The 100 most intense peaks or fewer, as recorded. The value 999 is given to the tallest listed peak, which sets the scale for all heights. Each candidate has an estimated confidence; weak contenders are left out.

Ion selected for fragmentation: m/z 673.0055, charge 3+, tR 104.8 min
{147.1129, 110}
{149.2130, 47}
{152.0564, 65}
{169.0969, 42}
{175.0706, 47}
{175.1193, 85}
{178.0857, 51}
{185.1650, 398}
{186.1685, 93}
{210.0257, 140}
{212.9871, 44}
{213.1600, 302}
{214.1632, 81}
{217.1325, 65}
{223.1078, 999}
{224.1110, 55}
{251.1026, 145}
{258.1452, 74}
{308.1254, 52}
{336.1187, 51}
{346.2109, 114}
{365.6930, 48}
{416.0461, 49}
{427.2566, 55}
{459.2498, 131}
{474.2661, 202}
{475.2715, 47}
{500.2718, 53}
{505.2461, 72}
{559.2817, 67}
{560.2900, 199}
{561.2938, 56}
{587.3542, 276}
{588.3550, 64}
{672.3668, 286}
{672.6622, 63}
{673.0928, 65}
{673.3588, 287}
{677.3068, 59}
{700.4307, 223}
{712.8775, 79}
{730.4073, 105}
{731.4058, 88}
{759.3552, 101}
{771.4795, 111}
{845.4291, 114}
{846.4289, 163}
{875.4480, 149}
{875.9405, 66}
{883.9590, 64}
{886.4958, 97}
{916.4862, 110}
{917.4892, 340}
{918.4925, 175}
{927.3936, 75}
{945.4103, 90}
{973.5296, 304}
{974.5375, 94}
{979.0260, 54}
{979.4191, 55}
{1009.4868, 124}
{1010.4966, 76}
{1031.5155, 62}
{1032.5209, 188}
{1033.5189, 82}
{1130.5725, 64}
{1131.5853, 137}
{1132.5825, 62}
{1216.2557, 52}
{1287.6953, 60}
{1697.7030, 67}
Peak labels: y1+ at 147.11; y3+ at 346.21; y4+ at 474.27; y5+ at 587.35; y6+ at 700.43; y7+ at 771.48; y8+ at 886.50; y9+ at 973.53; y12+ at 1287.70; y13++ at 712.88; y16++ at 883.96; b2+ at 251.10; b8+ at 945.41; y2-NH3+ at 258.15; y16-NH3++ at 875.45; b8-H2O+ at 927.39; a2+ at 223.11; a2+ isotope at 224.11; y4+ isotope at 475.27; y5+ isotope at 588.36; y9+ isotope at 974.54
Likeliest peptide: SYQDVHQSVSDALIQAQK (confident)
Theoretical neutral mass: 2015.9912 Da | Precursor mass error: +1.7 ppm | Matched intensity: 39% | Neutral mass: 2015.995 Da | Order taken from the database: S1-Y2, Q3-V5, Q7-S8, A16-Q17
Apparently also in the isolation window: VIVDPFISNNPK/2 at m/z 671.87, with b2+ at 213.16; b4+ at 427.26; y5+ at 559.28; y6+ at 672.37; y8+ at 916.49; y9+ at 1031.52

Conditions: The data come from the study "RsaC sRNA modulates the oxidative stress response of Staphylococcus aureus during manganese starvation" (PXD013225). Organism of origin: Staphylococcus aureus. Sample conditions: material: cytoplasmic proteins; method: label-free nanoLC-MS/MS. Enzymatic digestion was performed using trypsin.